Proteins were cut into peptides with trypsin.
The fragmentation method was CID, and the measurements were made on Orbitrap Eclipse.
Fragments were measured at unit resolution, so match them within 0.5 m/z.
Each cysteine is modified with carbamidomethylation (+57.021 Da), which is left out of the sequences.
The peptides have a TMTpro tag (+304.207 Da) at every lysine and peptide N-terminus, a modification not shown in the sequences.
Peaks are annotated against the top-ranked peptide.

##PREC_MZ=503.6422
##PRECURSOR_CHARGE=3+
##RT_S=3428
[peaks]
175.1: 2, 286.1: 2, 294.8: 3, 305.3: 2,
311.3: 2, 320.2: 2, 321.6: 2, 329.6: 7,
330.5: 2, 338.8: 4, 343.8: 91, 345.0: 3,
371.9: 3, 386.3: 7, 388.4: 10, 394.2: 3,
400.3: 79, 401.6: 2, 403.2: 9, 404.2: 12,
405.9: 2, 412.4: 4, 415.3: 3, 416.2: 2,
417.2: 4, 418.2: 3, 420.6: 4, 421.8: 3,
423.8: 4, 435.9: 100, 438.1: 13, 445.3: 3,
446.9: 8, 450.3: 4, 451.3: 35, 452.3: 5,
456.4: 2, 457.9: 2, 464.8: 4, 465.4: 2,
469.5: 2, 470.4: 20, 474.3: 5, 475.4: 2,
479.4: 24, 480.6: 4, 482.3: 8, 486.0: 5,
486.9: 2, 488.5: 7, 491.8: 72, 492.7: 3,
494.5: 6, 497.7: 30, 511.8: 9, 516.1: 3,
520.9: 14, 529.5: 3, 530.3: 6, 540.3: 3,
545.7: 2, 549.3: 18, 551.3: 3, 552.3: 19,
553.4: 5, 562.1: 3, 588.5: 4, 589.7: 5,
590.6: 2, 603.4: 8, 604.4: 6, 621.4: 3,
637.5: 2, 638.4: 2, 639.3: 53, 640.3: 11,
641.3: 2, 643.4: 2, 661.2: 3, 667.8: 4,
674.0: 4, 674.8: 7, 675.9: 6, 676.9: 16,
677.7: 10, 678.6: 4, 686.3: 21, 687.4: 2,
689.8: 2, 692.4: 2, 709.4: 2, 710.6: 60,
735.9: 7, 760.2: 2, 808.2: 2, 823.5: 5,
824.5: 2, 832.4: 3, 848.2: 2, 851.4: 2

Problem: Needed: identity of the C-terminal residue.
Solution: Lysine (K).

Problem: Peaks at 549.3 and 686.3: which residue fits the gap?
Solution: Taking the difference yields 137.0, in agreement with histidine (H), residue mass 137.1.

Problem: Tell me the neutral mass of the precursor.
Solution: 1507.905 Da = 3 × (m/z − 1.00728).

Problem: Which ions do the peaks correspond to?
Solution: 451.3 y1 +K | 552.3 y2 +T | 639.3 y3 +S | 823.5 y5 +LA | 549.3 b2 +MI | 686.3 b3 +H | 343.8 b3²⁺ | 400.3 b4²⁺ +L | 435.9 b5²⁺ +A | 479.4 b6²⁺ +S | 403.2 y5-H2O²⁺ | 470.4 b6-H2O²⁺ | 520.9 b7-H2O²⁺ | 497.7 p-H2O³⁺ | 452.3 y1 13C | 553.4 y2 13C | 640.3 y3 13C | 687.4 b3 13C | 824.5 y5 13C

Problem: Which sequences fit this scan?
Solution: MIHLASTK (confidence 99%)